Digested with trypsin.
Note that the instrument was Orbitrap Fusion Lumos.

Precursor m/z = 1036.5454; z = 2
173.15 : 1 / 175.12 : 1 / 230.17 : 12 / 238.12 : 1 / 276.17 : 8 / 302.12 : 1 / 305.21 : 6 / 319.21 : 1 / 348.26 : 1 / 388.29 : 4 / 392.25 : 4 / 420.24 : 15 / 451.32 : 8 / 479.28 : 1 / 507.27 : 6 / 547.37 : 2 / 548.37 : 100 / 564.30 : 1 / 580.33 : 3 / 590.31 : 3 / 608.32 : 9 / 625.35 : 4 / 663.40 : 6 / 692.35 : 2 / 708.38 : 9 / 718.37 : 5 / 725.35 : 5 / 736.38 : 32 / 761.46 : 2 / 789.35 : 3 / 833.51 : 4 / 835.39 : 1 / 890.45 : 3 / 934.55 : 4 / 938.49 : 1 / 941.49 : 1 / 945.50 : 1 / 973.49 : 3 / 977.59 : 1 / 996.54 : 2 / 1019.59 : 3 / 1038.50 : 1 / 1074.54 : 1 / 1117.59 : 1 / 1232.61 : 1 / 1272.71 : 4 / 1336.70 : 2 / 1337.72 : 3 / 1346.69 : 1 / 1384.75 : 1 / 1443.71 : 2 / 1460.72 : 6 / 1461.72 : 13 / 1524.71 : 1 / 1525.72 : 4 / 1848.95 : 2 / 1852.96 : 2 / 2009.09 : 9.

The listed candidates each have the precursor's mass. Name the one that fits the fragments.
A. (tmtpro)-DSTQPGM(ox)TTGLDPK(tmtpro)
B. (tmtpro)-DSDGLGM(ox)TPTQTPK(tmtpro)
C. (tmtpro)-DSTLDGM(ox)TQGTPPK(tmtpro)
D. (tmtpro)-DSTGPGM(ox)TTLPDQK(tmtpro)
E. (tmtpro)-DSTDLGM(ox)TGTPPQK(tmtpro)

Answer: A, (tmtpro)-DSTQPGM(ox)TTGLDPK(tmtpro).

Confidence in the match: confident, 99%
Marked peaks:
451.32 y1
548.37 y2
663.40 y3
833.51 y5
934.55 y6
1336.70 y10
420.24 b1
507.27 b2
608.32 b3
736.38 b4
890.45 b6
1524.71 b12
1272.71 y10-64
590.31 b3-18
718.37 b4-18
973.49 b7-64
1074.54 b8-64
1232.61 b10-64
1460.72 b12-64
392.25 a1
479.28 a2
580.33 a3
708.38 a4
302.12 PGM(ox) internal
305.21 intact tag